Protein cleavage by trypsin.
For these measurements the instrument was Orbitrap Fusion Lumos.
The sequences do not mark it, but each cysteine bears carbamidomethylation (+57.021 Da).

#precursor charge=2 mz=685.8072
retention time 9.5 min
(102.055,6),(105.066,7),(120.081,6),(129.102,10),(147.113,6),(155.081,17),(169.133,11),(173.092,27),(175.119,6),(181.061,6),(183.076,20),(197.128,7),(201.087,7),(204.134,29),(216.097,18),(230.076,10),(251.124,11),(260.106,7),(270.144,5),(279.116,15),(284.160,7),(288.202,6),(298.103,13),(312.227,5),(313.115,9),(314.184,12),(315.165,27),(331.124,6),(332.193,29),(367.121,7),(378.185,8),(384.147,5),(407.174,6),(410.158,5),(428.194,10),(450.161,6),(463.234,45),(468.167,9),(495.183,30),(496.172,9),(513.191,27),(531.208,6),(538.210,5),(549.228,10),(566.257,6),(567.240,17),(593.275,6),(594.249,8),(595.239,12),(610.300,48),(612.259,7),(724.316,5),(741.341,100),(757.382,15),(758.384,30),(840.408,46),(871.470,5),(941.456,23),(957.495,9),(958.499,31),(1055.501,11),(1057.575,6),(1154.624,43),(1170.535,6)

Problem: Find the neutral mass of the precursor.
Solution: Taking the proton mass 1.00728 off the m/z and then multiplying by 2 gives 1369.600 Da.

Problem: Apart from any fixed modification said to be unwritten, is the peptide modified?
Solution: No, none.

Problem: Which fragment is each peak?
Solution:
* 147.11 = y1 +K
* 204.13 = y2 +G
* 332.19 = y3 +Q
* 463.23 = y4 +M
* 610.30 = y5 +F
* 741.34 = y6 +M
* 840.41 = y7 +V
* 941.46 = y8 +T
* 1055.50 = y9 +N
* 1170.54 = y10 +D
* 201.09 = b2 +EA
* 531.21 = b5 +DNT
* 129.10 = y1-H2O
* 314.18 = y3-H2O
* 315.17 = y3-NH3
* 593.28 = y5-NH3
* 724.32 = y6-NH3
* 183.08 = b2-H2O
* 298.10 = b3-H2O
* 513.19 = b5-H2O
* 612.26 = b6-H2O
* 102.06 = a1
* 173.09 = a2
* 216.10 = internal-NT
* 230.08 = internal-DN
* 260.11 = internal-MQ
* 279.12 = internal-MF
* 313.12 = internal-DNT-H2O
* 331.12 = internal-DNT
* 378.19 = internal-VMF
* 407.17 = internal-FMQ
* 410.16 = internal-MFM
* 120.08 = imm. F

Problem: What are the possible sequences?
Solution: EADNTVMFMQGK, 0.99

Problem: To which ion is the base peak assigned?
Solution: The peak at m/z 741.341 belongs to y6, i.e. the last 6 residues (MFMQGK), charge 1+.